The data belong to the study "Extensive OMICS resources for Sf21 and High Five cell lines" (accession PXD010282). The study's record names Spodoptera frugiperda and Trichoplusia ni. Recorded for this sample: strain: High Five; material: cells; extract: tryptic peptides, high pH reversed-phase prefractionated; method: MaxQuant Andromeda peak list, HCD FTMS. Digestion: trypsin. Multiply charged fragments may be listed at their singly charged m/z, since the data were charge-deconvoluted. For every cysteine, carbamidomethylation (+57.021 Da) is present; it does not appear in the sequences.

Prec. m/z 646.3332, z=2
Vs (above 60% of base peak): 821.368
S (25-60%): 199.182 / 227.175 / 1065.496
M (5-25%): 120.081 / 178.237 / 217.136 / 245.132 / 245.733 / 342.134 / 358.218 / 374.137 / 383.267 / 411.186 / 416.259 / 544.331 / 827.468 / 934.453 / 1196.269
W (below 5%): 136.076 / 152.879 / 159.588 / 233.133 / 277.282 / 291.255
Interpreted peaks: y7 = 821.37, y7++ = 411.19, y8 = 934.45, y9 = 1065.50, b2 = 227.18, b3 = 358.22, a2 = 199.18, internal IM-CO = 217.14, internal IM = 245.13, immonium F = 120.08
Best hit: LIMLPEDFEGK
Reliability: low
Also possible: LLMLPEDFEGK (low)
Neutral mass: 1290.652 Da